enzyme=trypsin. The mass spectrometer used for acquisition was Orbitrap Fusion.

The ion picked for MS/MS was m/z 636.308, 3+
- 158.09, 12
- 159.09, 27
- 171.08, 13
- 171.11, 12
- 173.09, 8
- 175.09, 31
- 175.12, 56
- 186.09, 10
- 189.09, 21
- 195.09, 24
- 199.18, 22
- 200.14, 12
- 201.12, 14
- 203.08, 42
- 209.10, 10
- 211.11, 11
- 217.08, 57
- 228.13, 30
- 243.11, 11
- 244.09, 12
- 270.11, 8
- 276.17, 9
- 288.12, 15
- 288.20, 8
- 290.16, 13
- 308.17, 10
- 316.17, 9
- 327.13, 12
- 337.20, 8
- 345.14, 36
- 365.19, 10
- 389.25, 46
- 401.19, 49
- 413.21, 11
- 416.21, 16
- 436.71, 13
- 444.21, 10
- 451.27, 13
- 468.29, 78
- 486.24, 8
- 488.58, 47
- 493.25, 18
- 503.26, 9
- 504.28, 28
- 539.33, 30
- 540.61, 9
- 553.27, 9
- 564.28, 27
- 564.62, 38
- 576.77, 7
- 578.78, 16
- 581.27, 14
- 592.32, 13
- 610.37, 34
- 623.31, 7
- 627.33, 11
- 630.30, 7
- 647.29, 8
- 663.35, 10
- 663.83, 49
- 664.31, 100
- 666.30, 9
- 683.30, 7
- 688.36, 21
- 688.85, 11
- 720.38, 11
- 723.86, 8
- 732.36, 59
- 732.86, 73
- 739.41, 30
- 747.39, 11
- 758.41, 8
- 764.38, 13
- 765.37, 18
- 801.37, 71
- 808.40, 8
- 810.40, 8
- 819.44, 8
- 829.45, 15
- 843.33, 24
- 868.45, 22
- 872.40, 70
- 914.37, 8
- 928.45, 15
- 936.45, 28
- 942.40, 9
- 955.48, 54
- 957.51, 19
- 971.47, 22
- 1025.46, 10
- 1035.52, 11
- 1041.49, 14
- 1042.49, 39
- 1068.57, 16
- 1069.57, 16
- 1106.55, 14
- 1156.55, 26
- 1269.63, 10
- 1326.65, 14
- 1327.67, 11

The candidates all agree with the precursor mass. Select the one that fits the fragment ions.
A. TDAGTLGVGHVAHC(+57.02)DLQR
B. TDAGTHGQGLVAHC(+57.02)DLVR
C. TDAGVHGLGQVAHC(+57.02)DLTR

C, that is, TDAGVHGLGQVAHC(+57.02)DLTR. The number of matched b and y ions is 5 for A, 6 for B and 27 for C.

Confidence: firm
Marked peaks: 175.12 [y1], 276.17 [y2], 389.25 [y3], 504.28 [y4], 664.31 [y5], 801.37 [y6], 401.19 [y6(2+)], 872.40 [y7], 436.71 [y7(2+)], 971.47 [y8], 486.24 [y8(2+)], 1156.55 [y10], 578.78 [y10(2+)], 1269.63 [y11], 1326.65 [y12], 663.83 [y12(2+)], 732.36 [y13(2+)], 810.40 [y15(2+)], 540.61 [y15(3+)], 564.28 [y16(3+)], 217.08 [b2], 288.12 [b3], 345.14 [b4], 444.21 [b5], 581.27 [b6], 808.40 [b9], 936.45 [b10], 1035.52 [b11], 1106.55 [b12], 158.09 [y1-NH3], 270.11 [b3-H2O], 327.13 [b4-H2O], 189.09 [a2], 416.21 [a5], 553.27 [a6], 630.30 [parent-H2O(3+)], 171.11 [internal GL], 186.09 [internal GQ], 195.09 [internal HG], 200.14 [internal QV-CO], 209.10 [internal AH], 228.13 [internal QV], 244.09 [internal DAG], 308.17 [internal HGL], 365.19 [internal AGVH], 564.62 [y16(3+)+i], 732.86 [y13(2+)+i]